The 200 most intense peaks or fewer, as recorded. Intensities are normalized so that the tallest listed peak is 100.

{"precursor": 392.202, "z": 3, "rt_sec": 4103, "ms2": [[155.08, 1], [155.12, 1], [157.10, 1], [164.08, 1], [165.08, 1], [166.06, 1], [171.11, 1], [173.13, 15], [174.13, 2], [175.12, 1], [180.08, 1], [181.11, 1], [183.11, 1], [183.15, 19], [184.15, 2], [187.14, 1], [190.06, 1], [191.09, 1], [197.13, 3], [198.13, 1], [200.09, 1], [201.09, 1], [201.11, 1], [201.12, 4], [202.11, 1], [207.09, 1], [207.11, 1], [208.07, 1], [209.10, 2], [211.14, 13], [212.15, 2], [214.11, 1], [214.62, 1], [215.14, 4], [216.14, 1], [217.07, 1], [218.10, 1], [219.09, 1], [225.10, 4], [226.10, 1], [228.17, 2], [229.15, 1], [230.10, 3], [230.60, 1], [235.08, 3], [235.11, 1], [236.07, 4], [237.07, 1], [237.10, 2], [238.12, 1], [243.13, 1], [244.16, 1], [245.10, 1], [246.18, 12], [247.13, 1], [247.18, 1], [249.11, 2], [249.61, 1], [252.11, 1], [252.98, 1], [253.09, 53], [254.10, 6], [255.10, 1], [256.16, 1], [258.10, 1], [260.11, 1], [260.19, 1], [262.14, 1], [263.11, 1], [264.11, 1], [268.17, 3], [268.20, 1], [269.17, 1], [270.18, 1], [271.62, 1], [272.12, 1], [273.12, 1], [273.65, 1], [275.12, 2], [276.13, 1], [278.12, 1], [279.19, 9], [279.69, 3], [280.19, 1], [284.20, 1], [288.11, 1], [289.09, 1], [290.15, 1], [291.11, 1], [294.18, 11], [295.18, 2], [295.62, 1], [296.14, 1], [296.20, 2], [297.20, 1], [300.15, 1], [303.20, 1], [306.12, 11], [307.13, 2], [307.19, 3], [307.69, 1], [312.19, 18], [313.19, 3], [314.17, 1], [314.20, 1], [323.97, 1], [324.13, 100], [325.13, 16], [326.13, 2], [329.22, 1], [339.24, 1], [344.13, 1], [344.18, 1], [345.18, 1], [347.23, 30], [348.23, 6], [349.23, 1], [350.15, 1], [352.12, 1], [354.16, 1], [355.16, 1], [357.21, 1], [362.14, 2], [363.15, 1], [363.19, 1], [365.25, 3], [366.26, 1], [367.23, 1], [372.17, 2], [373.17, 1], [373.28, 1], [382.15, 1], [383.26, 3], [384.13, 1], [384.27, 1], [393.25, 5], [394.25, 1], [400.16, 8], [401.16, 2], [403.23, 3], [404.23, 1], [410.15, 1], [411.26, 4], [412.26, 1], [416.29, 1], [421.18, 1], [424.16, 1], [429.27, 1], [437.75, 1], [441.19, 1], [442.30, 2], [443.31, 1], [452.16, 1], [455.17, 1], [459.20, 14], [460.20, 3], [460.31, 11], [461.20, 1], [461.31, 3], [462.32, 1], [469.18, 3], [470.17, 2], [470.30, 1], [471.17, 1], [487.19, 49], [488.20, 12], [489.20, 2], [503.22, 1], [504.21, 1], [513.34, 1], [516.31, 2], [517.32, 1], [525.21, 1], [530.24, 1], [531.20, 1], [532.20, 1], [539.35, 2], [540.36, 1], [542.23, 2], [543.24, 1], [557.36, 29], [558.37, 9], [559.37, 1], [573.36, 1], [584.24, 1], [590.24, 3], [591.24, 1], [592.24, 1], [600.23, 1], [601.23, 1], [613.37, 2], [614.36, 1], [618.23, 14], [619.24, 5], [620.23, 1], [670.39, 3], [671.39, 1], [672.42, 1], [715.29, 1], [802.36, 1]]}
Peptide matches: {"DHAYMPITVK": "99%"}
Modifications: none
Elemental formula: C53H83N13O15S
Theoretical neutral mass: 1173.5852 Da
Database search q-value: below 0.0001
Source protein: Cytochrome c oxidase subunit 2 (ctaC, Q5LNX7)
Location: 239-248
Taxon: Ruegeria pomeroyi
Labelled peaks:
173.13 int(TV-CO)
174.13 int(TV-CO) iso1
181.11 int(HA-CO)
183.11 int(TV-H2O)
183.15 int(PI-CO)
184.15 int(PI-CO) iso1
187.14 int(IT-CO)
197.13 int(IT-H2O)
198.13 int(IT-H2O) iso1
201.12 int(TV)
207.11 int(AY-CO)
209.10 int(HA)
211.14 int(PI)
212.15 int(PI) iso1
215.14 int(IT)
216.14 int(IT) iso1
225.10 a2
226.10 a2 iso1
228.17 y2-H2O
229.15 y2-NH3
235.08 b2-H2O
235.11 int(AY)
246.18 y2
247.18 y2 iso1
253.09 b2
254.10 b2 iso1
255.10 b2 iso2
270.18 y5-H2O++
279.19 y5++
279.69 y5++ iso1
280.19 y5++ iso2
294.18 int(PIT-H2O)
295.18 int(PIT-H2O) iso1
296.14 a3
306.12 b3-H2O
312.19 int(PIT)
313.19 int(PIT) iso1
324.13 b3
325.13 b3 iso1
326.13 b3 iso2
329.22 y3-H2O
347.23 y3
348.23 y3 iso1
349.23 y3 iso2
372.17 int(HAY)
373.17 int(HAY) iso1
411.26 int(PITV)
412.26 int(PITV) iso1
442.30 y4-H2O
443.31 y4-H2O iso1
459.20 a4
460.20 a4 iso1
460.31 y4
461.20 a4 iso2
461.31 y4 iso1
462.32 y4 iso2
469.18 b4-H2O
487.19 b4
488.20 b4 iso1
489.20 b4 iso2
539.35 y5-H2O
540.36 y5-H2O iso1
557.36 y5
558.37 y5 iso1
559.37 y5 iso2
590.24 a5
591.24 a5 iso1
592.24 a5 iso2
600.23 b5-H2O
601.23 b5-H2O iso1
618.23 b5
619.24 b5 iso1
620.23 b5 iso2
715.29 b6
Apparently also in the isolation window: HHPMVAELLK (3+, m/z 392.22): y2 260.19, b2 275.12, y3 373.28, b4 503.22, y5 573.36, b7 802.36

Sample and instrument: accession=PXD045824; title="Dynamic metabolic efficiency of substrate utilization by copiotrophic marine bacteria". Species in the dataset: Alteromonas macleodii and Ruegeria pomeroyi DSS-3. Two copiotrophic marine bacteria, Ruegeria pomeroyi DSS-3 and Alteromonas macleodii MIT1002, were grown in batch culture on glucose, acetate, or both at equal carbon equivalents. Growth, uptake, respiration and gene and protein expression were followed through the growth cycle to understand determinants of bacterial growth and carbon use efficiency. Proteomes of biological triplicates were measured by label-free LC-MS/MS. Conditions of this sample: strain: DSS-3; material: cells; medium: acetate. The proteins had been digested by trypsin. The experiment used Orbitrap Fusion as its mass spectrometer.